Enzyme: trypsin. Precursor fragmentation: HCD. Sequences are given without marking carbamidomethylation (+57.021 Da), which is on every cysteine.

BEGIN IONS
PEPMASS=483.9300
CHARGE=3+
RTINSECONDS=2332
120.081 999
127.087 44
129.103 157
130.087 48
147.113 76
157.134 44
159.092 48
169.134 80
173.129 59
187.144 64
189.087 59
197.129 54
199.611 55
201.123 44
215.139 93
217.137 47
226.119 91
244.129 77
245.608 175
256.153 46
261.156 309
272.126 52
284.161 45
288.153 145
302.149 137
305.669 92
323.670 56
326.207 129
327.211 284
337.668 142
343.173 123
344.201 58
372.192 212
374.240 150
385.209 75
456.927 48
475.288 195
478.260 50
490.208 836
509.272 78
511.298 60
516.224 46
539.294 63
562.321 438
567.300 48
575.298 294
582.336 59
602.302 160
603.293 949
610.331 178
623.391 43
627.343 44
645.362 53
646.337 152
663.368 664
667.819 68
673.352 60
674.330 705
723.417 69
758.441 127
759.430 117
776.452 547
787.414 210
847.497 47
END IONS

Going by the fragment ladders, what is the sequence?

Precursor m/z = 483.9300, charge = 3+, neutral mass = 1448.768 Da.

The y-ion series, read from the C-terminus, with a start of 19.018 (water plus a proton):
y1 147.113: +128.095 = K
y2 261.156: +114.043 = N
y3 374.240: +113.084 = L/I
y4 475.288: +101.048 = T
y5 562.321: +87.033 = S
y6 663.368: +101.047 = T
y7 776.452: +113.084 = L/I
y8 847.497: +71.045 = A
Whole peptide (MH+) minus the last y ion: 602.28 = an unread stretch

From the N-terminus, the b series, with one proton (1.007) as its origin:
b(n) 343.173: +342.166 = a gap that could be R + W
b(n) 490.208: +147.035 = M(+15.99)
b(n) 603.293: +113.085 = L/I
b(n) 674.330: +71.037 = A
b(n) 787.414: +113.084 = L/I

Sequence with mass gaps: <342.166>M[Oxidation]LALTSTLNK. Mass does not tell L from I, so L stands for either.

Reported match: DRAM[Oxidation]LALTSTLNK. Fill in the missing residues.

- DRA: calculated 342.165, observed 342.166
The peptide's calculated mass is 1448.766 Da.

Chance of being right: 0.99
Fragment annotation:
y1-18: 129.10
y1-17: 130.09
y1: 147.11
internal LT-28: 187.14
internal TS: 189.09
internal LT-18: 197.13
internal LT: 215.14
y2-17: 244.13
b4^2+: 245.61
y2: 261.16
b5^2+: 302.15
y6-17^2+: 323.67
b6^2+: 337.67
b3: 343.17
y3: 374.24
b7-18^2+: 385.21
y4: 475.29
b4: 490.21
b5-64: 539.29
y5: 562.32
a5: 575.30
b5: 603.29
b6-64: 610.33
y6-18: 645.36
y6-17: 646.34
y6: 663.37
b6: 674.33
b7-64: 723.42
y7-18: 758.44
y7-17: 759.43
y7: 776.45
b7: 787.41
y8: 847.50